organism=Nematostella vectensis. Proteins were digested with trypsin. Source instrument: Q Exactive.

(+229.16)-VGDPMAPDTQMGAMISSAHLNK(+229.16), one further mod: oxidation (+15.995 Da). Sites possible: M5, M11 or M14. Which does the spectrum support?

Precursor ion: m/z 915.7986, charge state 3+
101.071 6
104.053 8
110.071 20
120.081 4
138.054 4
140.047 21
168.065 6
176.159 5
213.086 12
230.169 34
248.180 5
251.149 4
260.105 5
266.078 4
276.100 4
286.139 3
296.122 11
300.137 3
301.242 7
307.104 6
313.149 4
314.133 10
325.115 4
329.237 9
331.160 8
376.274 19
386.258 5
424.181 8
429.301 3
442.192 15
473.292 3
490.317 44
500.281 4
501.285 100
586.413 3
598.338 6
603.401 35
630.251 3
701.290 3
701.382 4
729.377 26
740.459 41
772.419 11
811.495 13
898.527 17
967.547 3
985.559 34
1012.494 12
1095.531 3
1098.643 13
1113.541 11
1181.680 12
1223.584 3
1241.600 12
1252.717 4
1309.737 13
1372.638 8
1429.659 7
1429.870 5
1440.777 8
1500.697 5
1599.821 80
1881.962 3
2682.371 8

The modification is located at M14, i.e. (+229.16)-VGDPMAPDTQMGAM(+15.99)ISSAHLNK(+229.16). The fragment evidence, b11 at 1372.638, b12 at 1429.659 and b13 at 1500.697, agrees with M14 but not with M11. Checked against b5 at 729.377, b8 at 1012.494 and b10 at 1241.600: M14 fits, no fit for M5.

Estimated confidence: 0.99
Ion assignments: 376.274 [y1 +K(+229.16)], 490.317 [y2 +N], 603.401 [y3 +L], 740.459 [y4 +H], 811.495 [y5 +A], 898.527 [y6 +S], 985.559 [y7 +S], 1098.643 [y8 +I], 329.237 [b1 +(+229.16)-V], 386.258 [b2 +G], 501.285 [b3 +D], 598.338 [b4 +P], 729.377 [b5 +M], 1012.494 [b8 +APD], 1113.541 [b9 +T], 1241.600 [b10 +Q], 1372.638 [b11 +M], 1429.659 [b12 +G], 1500.697 [b13 +A], 967.547 [y7-H2O], 1181.680 [y9-CH4SO], 1252.717 [y10-CH4SO], 1309.737 [y11-CH4SO], 1440.777 [y12-CH4SO], 1881.962 [y16-CH4SO], 1095.531 [b9-H2O], 1223.584 [b10-H2O], 301.242 [a1], 473.292 [a3], 701.382 [a5], 213.086 [internal-DP], 251.149 [internal-HL], 260.105 [internal-QM], 276.100 [internal-GAM(+15.99)], 296.122 [internal-PDT-H2O], 300.137 [internal-PMA], 314.133 [internal-PDT], 442.192 [internal-PDTQ], 630.251 [internal-PDTQMG], 101.071 [Q immonium], 104.053 [M immonium], 110.071 [H immonium], 230.169 [tag ion]